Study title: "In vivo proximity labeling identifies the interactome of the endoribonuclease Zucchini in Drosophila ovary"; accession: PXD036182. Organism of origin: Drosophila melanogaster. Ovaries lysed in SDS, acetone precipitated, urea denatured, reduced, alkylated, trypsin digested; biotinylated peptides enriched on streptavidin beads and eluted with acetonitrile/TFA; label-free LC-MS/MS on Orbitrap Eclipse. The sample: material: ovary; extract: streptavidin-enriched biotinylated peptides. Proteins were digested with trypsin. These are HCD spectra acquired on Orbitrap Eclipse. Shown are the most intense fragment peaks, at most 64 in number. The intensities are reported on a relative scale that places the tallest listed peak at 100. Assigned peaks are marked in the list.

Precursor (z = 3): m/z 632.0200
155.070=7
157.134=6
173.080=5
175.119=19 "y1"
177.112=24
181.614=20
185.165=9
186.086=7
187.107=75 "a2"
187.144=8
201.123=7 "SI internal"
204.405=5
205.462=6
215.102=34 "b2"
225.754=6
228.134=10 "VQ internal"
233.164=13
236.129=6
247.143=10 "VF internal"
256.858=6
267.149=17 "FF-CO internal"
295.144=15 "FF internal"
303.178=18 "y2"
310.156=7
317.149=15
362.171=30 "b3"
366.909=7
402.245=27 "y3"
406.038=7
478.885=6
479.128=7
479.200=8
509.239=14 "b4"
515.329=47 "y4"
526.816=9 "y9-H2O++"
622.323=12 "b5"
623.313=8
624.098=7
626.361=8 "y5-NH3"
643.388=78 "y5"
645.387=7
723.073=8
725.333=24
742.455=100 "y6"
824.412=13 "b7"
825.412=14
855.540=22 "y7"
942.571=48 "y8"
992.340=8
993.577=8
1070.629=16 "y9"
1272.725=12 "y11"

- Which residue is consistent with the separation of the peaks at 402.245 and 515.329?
  Measured gap 113.084 versus residue mass 113.084: a match to leucine or isoleucine (L/I).

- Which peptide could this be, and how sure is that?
  DVFFLTTQSIVQLVQR
Assignment confidence: 0.99